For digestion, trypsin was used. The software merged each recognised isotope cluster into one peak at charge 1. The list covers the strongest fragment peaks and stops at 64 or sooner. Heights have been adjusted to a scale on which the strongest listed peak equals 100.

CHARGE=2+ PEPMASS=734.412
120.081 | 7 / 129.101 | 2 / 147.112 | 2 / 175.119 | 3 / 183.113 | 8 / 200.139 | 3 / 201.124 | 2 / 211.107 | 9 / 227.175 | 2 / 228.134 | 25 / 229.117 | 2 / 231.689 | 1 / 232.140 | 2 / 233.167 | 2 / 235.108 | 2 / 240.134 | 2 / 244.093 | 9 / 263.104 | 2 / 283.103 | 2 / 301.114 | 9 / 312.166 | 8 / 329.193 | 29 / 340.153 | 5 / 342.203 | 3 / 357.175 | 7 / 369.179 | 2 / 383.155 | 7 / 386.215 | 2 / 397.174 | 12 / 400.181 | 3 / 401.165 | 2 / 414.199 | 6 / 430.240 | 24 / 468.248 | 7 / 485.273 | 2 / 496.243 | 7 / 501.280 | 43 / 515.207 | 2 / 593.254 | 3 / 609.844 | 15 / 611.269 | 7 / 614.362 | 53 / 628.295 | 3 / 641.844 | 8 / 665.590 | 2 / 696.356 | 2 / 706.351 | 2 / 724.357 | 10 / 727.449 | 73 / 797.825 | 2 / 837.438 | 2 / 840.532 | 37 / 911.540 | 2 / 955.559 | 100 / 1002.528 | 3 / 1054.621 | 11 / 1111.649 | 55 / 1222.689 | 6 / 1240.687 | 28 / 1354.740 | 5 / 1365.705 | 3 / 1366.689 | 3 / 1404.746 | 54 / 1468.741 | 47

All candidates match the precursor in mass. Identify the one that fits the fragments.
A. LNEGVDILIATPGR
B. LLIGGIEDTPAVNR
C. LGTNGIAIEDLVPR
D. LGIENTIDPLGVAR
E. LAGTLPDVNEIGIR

Answer: A (LNEGVDILIATPGR). The b and y ion matches total 17 for A, 3 for B, 2 for C, 3 for D and 2 for E.

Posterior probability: 0.99
Annotation:
955.559	y9+
727.449	y7+
1111.649	y11+
614.362	y6+
501.280	y5+
840.532	y8+
329.193	y3+
1240.687	y12+
228.134	b2+
430.240	y4+
397.174	b4-NH3+
1054.621	y10+
724.357	b7-NH3+
211.107	b2-NH3+
244.093	int. NE
301.114	int. NEG
312.166	y3-NH3+
611.269	b6-NH3+
496.243	b5-NH3+
357.175	b3+
414.199	b4+
1222.689	y12-H2O+
340.153	b3-NH3+
1354.740	y13+
628.295	b6+
200.139	a2+
175.119	y1+
400.181	int. NEGV
342.203	int. DIL
401.165	int. EGVD
837.438	b8-NH3+
283.103	int. NEG-H2O
227.175	int. IL
201.124	int. DI-CO
232.140	y2+
229.117	int. DI